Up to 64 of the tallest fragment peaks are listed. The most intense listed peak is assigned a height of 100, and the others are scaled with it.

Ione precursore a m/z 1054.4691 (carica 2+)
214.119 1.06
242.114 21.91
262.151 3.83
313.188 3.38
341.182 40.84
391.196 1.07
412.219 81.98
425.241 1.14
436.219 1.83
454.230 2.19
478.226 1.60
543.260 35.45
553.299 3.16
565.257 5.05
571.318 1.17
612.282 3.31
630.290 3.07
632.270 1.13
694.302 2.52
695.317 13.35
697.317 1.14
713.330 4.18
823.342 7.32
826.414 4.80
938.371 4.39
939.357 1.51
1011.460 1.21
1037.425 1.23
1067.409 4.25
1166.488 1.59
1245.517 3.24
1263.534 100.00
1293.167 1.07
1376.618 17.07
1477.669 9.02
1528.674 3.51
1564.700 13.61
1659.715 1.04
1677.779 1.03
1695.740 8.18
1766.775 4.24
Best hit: [Carbamyl]-AQVAMSTLPVEDEESSESR (strong)
Modifications: carbamylation on the N-terminus | Protein's organism: Homo sapiens | Neutral mass: 2106.924 Da | Order taken from the database: A1-V3, S18-R19
Ion assignments: {"y2+": 262.151, "y3+": 391.196, "y4+": 478.226, "y5+": 565.257, "y6+": 694.302, "y7+": 823.342, "y8+": 938.371, "y9+": 1067.409, "y10+": 1166.488, "y11+": 1263.534, "y11++": 632.270, "y12+": 1376.618, "y13+": 1477.669, "y14+": 1564.700, "y15+": 1695.740, "y16+": 1766.775, "y11-H2O+": 1245.517}

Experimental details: Source species: Homo sapiens. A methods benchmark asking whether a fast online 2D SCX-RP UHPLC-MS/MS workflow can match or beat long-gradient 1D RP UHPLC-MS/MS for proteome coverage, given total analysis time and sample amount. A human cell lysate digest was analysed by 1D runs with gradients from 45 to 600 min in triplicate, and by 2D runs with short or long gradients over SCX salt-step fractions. The sample: run type: fraction series; material: cell lysate tryptic digest; method: 2D SCX-RP UHPLC-MS/MS, short gradients; fraction: SCX flow-through. The peptides result from digestion with trypsin. Fragmentation was done with HCD.